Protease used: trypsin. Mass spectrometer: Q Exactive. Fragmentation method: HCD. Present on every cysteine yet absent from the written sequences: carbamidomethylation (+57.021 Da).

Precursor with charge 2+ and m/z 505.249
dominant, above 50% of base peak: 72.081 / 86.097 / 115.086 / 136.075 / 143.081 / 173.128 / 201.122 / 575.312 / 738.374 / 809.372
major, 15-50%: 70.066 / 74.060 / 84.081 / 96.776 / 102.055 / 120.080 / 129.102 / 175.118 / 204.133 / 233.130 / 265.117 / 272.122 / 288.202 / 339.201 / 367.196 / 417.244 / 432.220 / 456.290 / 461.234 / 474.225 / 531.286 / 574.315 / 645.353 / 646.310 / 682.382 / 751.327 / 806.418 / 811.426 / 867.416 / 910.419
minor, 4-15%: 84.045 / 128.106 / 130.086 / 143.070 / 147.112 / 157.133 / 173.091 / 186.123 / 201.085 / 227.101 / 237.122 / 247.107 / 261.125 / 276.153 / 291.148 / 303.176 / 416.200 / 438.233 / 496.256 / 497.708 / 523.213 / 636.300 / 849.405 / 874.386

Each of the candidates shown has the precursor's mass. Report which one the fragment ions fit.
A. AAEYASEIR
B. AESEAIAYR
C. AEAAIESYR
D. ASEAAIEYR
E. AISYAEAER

A

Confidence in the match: 99%
What each peak is:
b(2) 143.081
L/I immonium 86.097
y(6) 738.374
y(5) 575.312
a(2) 115.086
Y immonium 136.075
y(7) 867.416
y(1) 175.118
y(2) 288.202
E immonium 102.055
b(3) 272.122
y(3) 417.244
E-H2O immonium 84.045
y(7)-H2O 849.405